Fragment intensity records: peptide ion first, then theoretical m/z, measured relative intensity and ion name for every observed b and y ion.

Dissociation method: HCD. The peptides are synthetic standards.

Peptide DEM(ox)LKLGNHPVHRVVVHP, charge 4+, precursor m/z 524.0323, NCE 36
116.0706 100 y1
245.0768 23 b2
253.1295 7 y2
347.2102 5 y9+++
352.1979 1 y3
392.1122 18 b3
392.8965 4 y10+++
422.2510 2 y7++
449.9179 2 y12+++
471.7852 14 y8++
487.6126 5 y13+++
515.2648 5 b13+++
520.3116 29 y9++
527.7529 2 b9++
530.3110 6 y14+++
568.0056 3 y15+++
581.3104 6 b15+++
588.8411 4 y10++
614.3332 7 b16+++
674.3733 8 y12++
730.9153 8 y13++
794.9628 4 y14++
821.9277 3 b14++
871.4620 8 b15++
917.4397 5 b8
920.9962 5 b16++
942.5632 4 y8
1039.6160 2 y9
1054.4987 2 b9

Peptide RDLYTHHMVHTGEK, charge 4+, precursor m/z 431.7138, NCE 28
147.1128 51 y1
217.6159 6 y4++
272.1353 34 b2
276.1554 8 y2
286.1454 28 y5++
313.4886 18 y8+++
333.1768 32 y3
335.6796 7 y6++
359.1749 21 y9+++
385.2194 56 b3
392.8575 14 y10+++
393.6983 28 b6++
401.1998 12 y7++
430.8769 35 b10+++
434.2245 100 y4
447.2119 6 y11+++
462.2278 82 b7++
464.5594 16 b11+++
469.7293 98 y8++
483.5666 19 b12+++
484.9066 10 y12+++
523.2489 6 y13+++
526.5807 88 b13+++
527.7480 79 b8++
538.2587 37 y9++
548.2827 54 b4
571.2834 28 y5
577.2822 71 b9++
588.7826 23 y10++
645.8116 15 b10++
649.3304 55 b5
670.3519 17 y6
784.3698 3 y13++
786.3893 51 b6
801.3923 17 y7
938.4512 11 y8

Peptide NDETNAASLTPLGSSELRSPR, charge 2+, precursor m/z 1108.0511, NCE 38
175.1190 56 y1
230.0771 100 b2
272.1717 66 y2
359.1198 71 b3
359.2037 54 y3
460.1674 38 b4
515.3049 12 y4
574.2103 14 b5
599.8306 57 y11++
628.3889 43 y5
645.2474 46 b6
650.3544 27 y12++
706.8964 9 y13++
785.9310 19 y15++
821.4496 19 y16++
844.4636 10 y7
878.4710 19 y17++
928.9949 25 y18++
988.5170 18 y9
993.5162 97 y19++
1198.6538 49 y11
1299.7015 15 y12
1412.7856 13 y13
1499.8176 18 y14

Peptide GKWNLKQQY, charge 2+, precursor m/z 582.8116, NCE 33
182.0812 31 y1
186.1237 100 b2
310.1397 14 y2
372.2030 34 b3
428.2454 9 b7++
438.1983 11 y3
486.2459 12 b4
492.2747 13 b8++
554.3009 11 y8++
566.2933 49 y4
599.3300 23 b5
679.3774 23 y5
727.4250 15 b6
793.4203 31 y6
855.4835 15 b7
979.4996 43 y7
983.5421 6 b8

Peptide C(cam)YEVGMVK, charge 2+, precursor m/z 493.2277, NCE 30
147.1128 26 y1
246.1812 25 y2
324.1013 23 b2
377.2217 7 y3
413.2124 1 y7++
434.2432 51 y4
453.1439 23 b3
533.3116 45 y5
552.2123 3 b4
609.2337 4 b5
662.3542 100 y6
740.2742 2 b6
825.4175 35 y7

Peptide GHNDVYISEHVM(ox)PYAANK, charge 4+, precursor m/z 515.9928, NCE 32
147.1128 32 y1
195.0876 28 b2
261.1557 29 y2
309.1306 6 b3
332.1928 12 y3
403.2299 23 y4
424.1575 81 b4
499.2260 21 b13+++
523.2260 100 b5
523.7581 30 y9++
566.2933 26 y5
631.7953 77 y11++
663.3461 50 y6
686.2892 62 b6
688.3373 40 y12++
699.8090 12 b12++
810.3815 18 y7
909.4499 13 y8

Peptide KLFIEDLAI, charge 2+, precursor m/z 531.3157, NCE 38
132.1019 100 y1
203.1390 40 y2
242.1863 6 b2
389.2547 13 b3
502.3388 18 b4
560.2926 1 y5
631.3813 13 b5
746.4083 83 b6
859.4924 25 b7
930.5295 10 b8

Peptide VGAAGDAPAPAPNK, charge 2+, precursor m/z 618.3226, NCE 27
147.1128 19 y1
157.0972 20 b2
228.1343 46 b3
299.1714 20 b4
356.1928 8 b5
358.2085 38 y3
526.2984 36 y5
542.2569 24 b7
568.7884 6 y13++
694.3882 100 y7
710.3468 17 b9
880.4523 15 y9
937.4738 58 y10
1008.5109 26 y11
1079.5480 8 y12
1136.5695 8 y13

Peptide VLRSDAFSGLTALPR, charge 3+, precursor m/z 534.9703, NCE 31
175.1190 11 y1
213.1598 5 b2
272.1717 19 y2
279.1739 8 y5++
385.2558 27 y3
395.2163 2 b7++
438.7323 3 b8++
456.2929 58 y4
467.2431 4 b9++
557.3406 100 y5
571.3198 9 b5
574.3090 10 y11++
642.3569 34 b6
670.4246 9 y6
727.4461 20 y7
789.4254 24 b7
814.4781 15 y8
876.4574 10 b8
933.4789 42 b9
1046.5629 8 b10

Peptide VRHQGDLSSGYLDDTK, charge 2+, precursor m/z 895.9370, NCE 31
147.1128 20 y1
248.1605 100 y2
256.1768 13 b2
363.1874 38 y3
393.2357 5 b3
478.2144 34 y4
521.2943 13 b4
591.2985 23 y5
600.7914 15 b11++
657.3335 4 b12++
693.3427 63 b6
714.8469 5 b13++
754.3618 6 y6
768.3522 6 y14++
772.3604 48 b14++
806.4268 15 b7
811.3832 6 y7
822.8843 28 b15++
893.4588 12 b8
898.4153 6 y8
980.4908 6 b9
985.4473 5 y9
1037.5123 10 b10
1098.5314 31 y10
1200.5756 22 b11
1313.6597 15 b12
1428.6866 38 b13
1535.6973 11 y14
1543.7135 50 b14

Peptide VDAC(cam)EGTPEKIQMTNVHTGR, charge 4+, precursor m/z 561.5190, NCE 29
215.1026 77 b2
232.1404 5 y2
235.6271 11 y4++
285.1613 12 y5++
286.1397 15 b3
333.1881 20 y3
342.1828 4 y6++
392.7067 6 y7++
428.8996 7 y11+++
458.2269 9 y8++
470.2470 42 y4
504.2647 64 y13+++
522.2562 6 y9++
556.9544 14 y15+++
569.3154 6 y5
578.7982 5 y10++
599.9686 30 y16+++
642.8457 19 y11++
653.3121 53 y17+++
671.3119 18 b18+++
676.9911 42 y18+++
683.3583 18 y6
707.3670 8 y12++
715.3335 45 y19+++
755.8934 100 y13++
784.4060 28 y7
806.4172 17 y14++
834.9279 56 y15++
899.4492 43 y16++
915.4465 23 y8
1043.5051 16 y9

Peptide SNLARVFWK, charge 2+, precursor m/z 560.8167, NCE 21
147.1128 65 y1
202.0822 45 b2
315.1663 7 b3
333.1921 55 y2
386.2034 5 b4
460.2793 27 y7++
480.2605 16 y3
487.7640 19 b8++
517.3007 15 y8++
542.3045 7 b5
579.3289 6 y4
641.3729 17 b6
735.4301 9 y5
788.4413 91 b7
806.4672 31 y6
919.5512 18 y7
974.5207 100 b8

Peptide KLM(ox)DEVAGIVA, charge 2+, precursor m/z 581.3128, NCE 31
189.1234 40 y2
402.2020 6 b7++
430.7128 6 b8++
487.2548 2 b9++
504.2487 3 b4
633.2913 4 b5
732.3597 13 b6
803.3968 11 b7
860.4182 100 b8
973.5023 86 b9

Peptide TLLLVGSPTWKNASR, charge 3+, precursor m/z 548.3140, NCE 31
175.1190 23 y1
215.1390 68 b2
328.2231 30 b3
441.3072 3 b4
447.2310 9 y4
480.2565 41 y8++
523.7725 16 y9++
552.2833 59 y10++
575.3260 10 y5
601.8174 100 y11++
658.3595 64 y12++
691.3956 42 b13++
714.9016 52 y13++
761.4053 9 y6
862.4530 7 y7
959.5057 32 y8
1103.5592 24 y10
1202.6277 10 y11